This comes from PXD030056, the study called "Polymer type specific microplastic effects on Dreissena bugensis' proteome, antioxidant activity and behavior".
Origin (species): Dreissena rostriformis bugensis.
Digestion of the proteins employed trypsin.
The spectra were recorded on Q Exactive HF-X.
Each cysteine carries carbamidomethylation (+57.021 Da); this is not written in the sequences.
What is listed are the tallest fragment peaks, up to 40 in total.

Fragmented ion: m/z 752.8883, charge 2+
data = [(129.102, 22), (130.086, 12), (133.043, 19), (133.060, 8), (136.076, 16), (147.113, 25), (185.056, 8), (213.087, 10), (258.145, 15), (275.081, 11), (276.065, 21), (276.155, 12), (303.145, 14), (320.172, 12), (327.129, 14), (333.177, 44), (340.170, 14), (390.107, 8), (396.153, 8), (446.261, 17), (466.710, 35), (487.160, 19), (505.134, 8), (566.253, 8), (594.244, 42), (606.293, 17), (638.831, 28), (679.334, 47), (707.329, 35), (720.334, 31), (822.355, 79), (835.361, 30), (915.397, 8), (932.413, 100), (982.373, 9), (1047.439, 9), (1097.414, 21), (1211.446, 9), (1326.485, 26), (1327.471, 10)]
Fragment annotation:
147.113 → y1 +K
276.155 → y2 +E
638.831 → y10^2
129.102 → y1-H2O
130.086 → y1-NH3
258.145 → y2-H2O
Sequence: LDLREDKEMVEK
Posterior probability: 90%
Mass error: +1.2 ppm
Bond coverage: 3 of 11
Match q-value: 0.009
Source protein: Ras-related C3 botulinum toxin substrate 1 (DPMN_035436, A0A9D4MBW9)
Residues: 117-128
Observed mass: 1503.762 Da